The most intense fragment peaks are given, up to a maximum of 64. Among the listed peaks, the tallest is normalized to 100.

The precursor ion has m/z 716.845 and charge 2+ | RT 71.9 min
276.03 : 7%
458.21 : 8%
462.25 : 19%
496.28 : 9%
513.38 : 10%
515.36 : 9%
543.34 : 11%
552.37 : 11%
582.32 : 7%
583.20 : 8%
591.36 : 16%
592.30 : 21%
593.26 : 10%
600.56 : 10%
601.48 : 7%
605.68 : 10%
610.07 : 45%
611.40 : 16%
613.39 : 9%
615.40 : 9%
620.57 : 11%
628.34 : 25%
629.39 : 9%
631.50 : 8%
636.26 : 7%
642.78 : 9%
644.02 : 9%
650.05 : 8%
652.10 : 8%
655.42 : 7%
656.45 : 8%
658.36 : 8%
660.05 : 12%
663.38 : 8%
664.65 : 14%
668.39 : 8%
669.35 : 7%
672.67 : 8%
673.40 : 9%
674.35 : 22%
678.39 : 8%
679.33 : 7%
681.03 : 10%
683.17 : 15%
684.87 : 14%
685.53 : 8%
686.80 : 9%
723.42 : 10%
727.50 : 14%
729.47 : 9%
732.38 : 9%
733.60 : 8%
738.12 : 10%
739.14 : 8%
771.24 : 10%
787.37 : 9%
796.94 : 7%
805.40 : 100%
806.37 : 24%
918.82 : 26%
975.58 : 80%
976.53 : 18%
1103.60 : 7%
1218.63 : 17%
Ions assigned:
y7: 805.40
y9: 975.58
y11^2+: 610.07
b6: 628.34
y7 13C: 806.37
y4: 462.25
y9 13C: 976.53
y11: 1218.63
b6-17: 611.40
y5: 591.36
b7: 727.50
y10^2+: 552.37
b5: 515.36
b6 13C: 629.39
b4: 458.21
y10: 1103.60
Rank 1: DVDQGLVDESVEK, high
Mods: none
Theoretical neutral mass: 1431.6729 Da
Explained intensity: 47%
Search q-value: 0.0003
Observed mass: 1431.675 Da

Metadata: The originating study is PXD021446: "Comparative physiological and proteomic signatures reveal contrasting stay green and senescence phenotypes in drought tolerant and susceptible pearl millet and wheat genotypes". The study's record names Triticum aestivum and [Pennisetum] glaucum subsp. monodii. Sample details: extract: total protein, SDS-PAGE pre-fractionated, in-gel tryptic digest. For digestion, trypsin was used. Fragmentation: CID; instrument: LTQ Orbitrap Elite. Fragment m/z values are accurate only to about 0.5.